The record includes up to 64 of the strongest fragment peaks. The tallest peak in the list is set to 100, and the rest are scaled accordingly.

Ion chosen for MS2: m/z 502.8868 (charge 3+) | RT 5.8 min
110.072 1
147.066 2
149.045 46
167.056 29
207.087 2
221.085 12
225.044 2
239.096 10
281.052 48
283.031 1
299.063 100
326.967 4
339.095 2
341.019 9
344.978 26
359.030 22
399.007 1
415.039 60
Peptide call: HGSNTQAM[+15.9949]IDNM[+15.9949]R, low
Marked peaks: imm H (110.07)

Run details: Sampled organism(s): Saccharomyces cerevisiae. The study screens AMPylated (and phosphorylated) proteins in yeast mitochondria from wild-type cells and cells lacking the SelO-family AMPylase Fmp40. Percoll-purified mitochondria from both strains were analysed label-free, alongside Trx3-myc pull-downs from both backgrounds. A role for Atp16 serine 29 modification in ATP synthase coupling was then tested with point mutants. Protein cleavage by trypsin. The fragments were produced by HCD.